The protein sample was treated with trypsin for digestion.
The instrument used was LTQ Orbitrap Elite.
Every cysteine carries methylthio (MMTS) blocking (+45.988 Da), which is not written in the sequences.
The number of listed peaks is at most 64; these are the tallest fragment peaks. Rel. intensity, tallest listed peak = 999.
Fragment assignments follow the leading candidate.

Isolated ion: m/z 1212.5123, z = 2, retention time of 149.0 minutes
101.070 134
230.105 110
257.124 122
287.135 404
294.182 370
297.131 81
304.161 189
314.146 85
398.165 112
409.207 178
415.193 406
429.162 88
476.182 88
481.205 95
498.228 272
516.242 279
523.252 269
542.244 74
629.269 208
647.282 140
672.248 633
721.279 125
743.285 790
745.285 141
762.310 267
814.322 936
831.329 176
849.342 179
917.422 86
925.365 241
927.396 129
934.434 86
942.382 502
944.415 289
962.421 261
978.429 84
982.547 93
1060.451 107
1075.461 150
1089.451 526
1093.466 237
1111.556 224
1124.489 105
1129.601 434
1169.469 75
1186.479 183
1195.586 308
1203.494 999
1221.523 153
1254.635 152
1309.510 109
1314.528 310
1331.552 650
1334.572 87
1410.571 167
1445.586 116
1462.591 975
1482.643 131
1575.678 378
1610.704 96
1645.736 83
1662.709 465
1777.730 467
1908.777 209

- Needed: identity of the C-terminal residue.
  Lysine [K].

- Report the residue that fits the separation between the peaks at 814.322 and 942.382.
  A residue mass of 128.059, that of glutamine (Q), matches the observed gap of 128.060.

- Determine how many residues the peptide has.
  21 amino acid residues.

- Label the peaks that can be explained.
  1203.494 y10
1462.591 y12
814.322 y7
743.285 y6
1331.552 y11
672.248 y5
1089.451 y9
942.382 y8
1777.730 y15
1662.709 y14
415.193 b4
287.135 b3
1575.678 y13
294.182 y2
1314.528 y11-NH3
944.415 b9-H2O
516.242 b5
498.228 b5-H2O
523.252 y4
762.310 b7
962.421 b9
1093.466 b10
1908.777 y16
629.269 b6-H2O
849.342 b8
409.207 y3
831.329 b8-H2O
1221.523 b11
1075.461 b10-H2O
745.285 b7-NH3
647.282 b6
101.070 imm(Q)
1482.643 b13
257.124 internal QQ
398.165 b4-NH3
1610.704 b14
476.182 internal QTMD
934.434 a9
314.146 internal GQQ

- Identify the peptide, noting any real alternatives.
  TGQQTMDSLMQNFQAACNDFK, 0.99